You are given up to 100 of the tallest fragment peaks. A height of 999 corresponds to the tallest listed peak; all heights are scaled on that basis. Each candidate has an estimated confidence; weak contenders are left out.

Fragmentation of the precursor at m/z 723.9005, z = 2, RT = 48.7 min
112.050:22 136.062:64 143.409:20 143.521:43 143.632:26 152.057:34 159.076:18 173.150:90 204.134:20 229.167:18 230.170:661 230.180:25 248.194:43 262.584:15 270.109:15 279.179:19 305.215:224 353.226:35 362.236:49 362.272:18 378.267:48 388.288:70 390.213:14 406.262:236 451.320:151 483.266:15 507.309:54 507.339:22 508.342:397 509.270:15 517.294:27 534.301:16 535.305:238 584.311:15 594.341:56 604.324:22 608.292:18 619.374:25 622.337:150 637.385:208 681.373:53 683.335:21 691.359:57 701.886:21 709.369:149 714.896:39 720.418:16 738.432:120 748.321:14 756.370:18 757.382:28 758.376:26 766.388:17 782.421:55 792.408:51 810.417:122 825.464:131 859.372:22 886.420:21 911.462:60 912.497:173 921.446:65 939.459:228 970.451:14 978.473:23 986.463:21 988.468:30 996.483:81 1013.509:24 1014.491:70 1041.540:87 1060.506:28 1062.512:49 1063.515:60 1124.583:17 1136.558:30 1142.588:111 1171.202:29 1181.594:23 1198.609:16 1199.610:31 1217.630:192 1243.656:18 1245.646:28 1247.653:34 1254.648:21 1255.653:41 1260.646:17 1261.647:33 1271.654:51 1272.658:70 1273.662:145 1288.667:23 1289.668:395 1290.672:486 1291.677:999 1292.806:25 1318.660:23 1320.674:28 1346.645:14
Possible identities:
1) [TMTpro]-TESSTEGK[TMTpro] | 0.99
Calculated mass: 1445.7859 Da; Precursor error: +0.4 ppm; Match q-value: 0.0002; From protein: Matrin-3 (MATR3, P43243); Position in protein: 618-625
Annotation:
- whole tag, 305.22
- a1, 378.27
- b1, 406.26
- y1, 451.32
- a2, 507.31
- y2, 508.34
- b2-H2O, 517.29
- b2, 535.31
- a3, 594.34
- b3-H2O, 604.32
- y3-H2O, 619.37
- b3, 622.34
- y3, 637.39
- a4, 681.37
- b4-H2O, 691.36
- b4, 709.37
- precursor-H2O^2+, 714.90
- y4-H2O, 720.42
- y4, 738.43
- a5, 782.42
- b5-H2O, 792.41
- b5, 810.42
- y5, 825.46
- a6, 911.46
- y6, 912.50
- b6-H2O, 921.45
- b6, 939.46
- b7-H2O, 978.47
- b7, 996.48
- y7, 1041.54

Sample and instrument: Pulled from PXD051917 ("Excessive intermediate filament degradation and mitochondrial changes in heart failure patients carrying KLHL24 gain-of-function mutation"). The origin of the sample is Homo sapiens. Proteins were subjected to digestion with trypsin. The instrument was Orbitrap Exploris 480, and the fragmentation method was HCD.